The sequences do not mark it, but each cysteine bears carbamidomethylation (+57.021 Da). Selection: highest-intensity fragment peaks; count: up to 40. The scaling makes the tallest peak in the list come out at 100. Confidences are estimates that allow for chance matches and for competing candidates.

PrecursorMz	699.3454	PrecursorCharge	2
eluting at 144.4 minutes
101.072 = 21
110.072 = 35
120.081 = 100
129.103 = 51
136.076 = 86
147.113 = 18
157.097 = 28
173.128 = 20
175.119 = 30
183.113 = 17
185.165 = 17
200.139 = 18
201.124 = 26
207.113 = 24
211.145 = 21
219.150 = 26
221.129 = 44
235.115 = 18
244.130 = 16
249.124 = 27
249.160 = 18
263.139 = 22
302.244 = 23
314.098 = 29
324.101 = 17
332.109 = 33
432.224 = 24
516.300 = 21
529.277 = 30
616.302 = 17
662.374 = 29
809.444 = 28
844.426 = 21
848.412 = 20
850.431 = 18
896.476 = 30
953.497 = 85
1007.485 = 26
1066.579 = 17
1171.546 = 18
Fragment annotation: 432.224 = y3; 529.277 = y4; 844.426 = y7; 1007.485 = y8; 157.097 = b2; 244.130 = b3; 129.103 = a2; 110.072 = Imm-H; 120.081 = Imm-F; 136.076 = Imm-Y
Suggested sequence: GVSFYEVSPHLY, probability 0.90
Modifications: none
Elemental formula: C67H92N14O19
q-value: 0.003
Protein: Unconventional myosin-Ic (MYO1C, Q5ZLA6)
Precursor neutral mass: 1396.676 Da
Specificity: one end was not made by the enzyme
Order taken from the database: G1-V2, E6-S8, H10-Y12

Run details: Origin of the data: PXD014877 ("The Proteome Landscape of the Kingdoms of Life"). The proteins had been digested by trypsin. Tandem mass spectra were obtained on Q Exactive by means of HCD fragmentation.